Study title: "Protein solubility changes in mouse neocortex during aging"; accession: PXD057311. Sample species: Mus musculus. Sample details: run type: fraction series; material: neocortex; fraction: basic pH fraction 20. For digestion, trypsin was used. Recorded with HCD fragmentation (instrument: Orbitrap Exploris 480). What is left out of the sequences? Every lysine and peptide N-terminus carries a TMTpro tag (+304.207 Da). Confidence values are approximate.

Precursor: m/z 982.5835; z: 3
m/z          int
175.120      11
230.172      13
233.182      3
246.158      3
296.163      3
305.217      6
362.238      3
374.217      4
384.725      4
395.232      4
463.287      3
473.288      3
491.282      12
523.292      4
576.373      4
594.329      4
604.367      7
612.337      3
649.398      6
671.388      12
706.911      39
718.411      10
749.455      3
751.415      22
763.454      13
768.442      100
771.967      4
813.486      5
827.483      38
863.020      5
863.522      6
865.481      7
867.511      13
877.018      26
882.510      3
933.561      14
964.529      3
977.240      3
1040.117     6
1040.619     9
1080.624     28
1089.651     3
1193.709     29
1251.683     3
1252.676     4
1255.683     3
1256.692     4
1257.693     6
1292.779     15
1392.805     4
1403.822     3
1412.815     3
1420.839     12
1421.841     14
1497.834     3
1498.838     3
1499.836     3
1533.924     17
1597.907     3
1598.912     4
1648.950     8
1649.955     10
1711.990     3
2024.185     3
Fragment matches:
175.120 y1
246.158 y2
374.217 y3
473.288 y4
671.388 y6
768.442 y7
384.725 y7(2+)
867.511 y8
1080.624 y10
1193.709 y11
1292.779 y12
1420.839 y13
1533.924 y14
1648.950 y15
362.238 b1
491.282 b2
604.367 b3
718.411 b4
865.481 b5
649.398 b6(2+)
1412.815 b7
706.911 b7(2+)
763.454 b8(2+)
827.483 b9(2+)
877.018 b10(2+)
933.561 b11(2+)
1040.117 b13(2+)
1089.651 b14(2+)
751.415 y7-17
964.529 y9-17
1403.822 y13-17
463.287 a2
576.373 a3
296.163 int. PPT
395.232 int. VPPT
523.292 int. PPTVQ
594.329 int. PPTVQA
305.217 whole tag
1040.619 b13(2+) 13C
1421.841 y13 13C
1649.955 y15 13C
Putative peptide: GEINFKDIQVIVNVPPTVQAR (near certain)
Modified residues: only the fixed ones
Elemental formula: C121[13C]14H223N31[15N]4O37
Error: +9.9 ppm
Residues the ladder does not order: V12-N13, P16-T17